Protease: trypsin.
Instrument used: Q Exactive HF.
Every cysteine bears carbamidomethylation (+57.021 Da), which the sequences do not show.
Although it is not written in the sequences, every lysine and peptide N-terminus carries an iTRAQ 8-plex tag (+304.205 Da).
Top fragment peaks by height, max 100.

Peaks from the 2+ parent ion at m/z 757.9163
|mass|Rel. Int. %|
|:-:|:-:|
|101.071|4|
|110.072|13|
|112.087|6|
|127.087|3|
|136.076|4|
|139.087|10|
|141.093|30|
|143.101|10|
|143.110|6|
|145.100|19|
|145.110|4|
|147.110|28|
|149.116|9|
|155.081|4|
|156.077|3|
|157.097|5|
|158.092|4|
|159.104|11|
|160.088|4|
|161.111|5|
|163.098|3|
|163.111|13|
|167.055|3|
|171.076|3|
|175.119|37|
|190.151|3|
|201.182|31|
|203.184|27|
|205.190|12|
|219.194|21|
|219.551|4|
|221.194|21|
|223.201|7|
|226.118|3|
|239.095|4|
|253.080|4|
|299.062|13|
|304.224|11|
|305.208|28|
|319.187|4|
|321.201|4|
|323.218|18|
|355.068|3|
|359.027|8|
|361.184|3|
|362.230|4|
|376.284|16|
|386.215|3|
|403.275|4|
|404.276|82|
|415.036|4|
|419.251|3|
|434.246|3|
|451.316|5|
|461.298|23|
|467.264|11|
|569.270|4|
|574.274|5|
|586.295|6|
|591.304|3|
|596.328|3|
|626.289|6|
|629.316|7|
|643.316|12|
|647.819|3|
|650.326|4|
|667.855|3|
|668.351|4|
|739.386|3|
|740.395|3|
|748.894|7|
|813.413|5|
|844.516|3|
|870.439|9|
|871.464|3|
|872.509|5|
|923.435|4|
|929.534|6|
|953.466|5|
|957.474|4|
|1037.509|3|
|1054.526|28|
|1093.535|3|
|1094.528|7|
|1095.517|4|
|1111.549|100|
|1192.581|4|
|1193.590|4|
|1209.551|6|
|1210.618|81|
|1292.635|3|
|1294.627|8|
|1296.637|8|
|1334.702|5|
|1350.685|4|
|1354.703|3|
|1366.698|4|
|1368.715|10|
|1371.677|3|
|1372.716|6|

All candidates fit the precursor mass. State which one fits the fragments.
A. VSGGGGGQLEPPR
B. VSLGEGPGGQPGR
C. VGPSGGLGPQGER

Best fit: C
Matched b and y ions per candidate: 3 for A, 4 for B and 13 for C.

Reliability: 0.99
Peak identities: {"1111.549": "y12", "404.276": "b1", "175.119": "y1", "1054.526": "y11", "461.298": "b2", "376.284": "a1", "643.316": "y6", "870.439": "y9", "1094.528": "y12-NH3", "626.289": "y6-NH3", "929.534": "b8", "112.087": "immonium R-NH3", "586.295": "y5", "813.413": "y8", "872.509": "b7", "957.474": "y10", "158.092": "y1-NH3", "101.071": "immonium Q", "569.270": "y5-NH3", "361.184": "y3", "1093.535": "y12-H2O", "844.516": "a7", "1037.509": "y11-NH3"}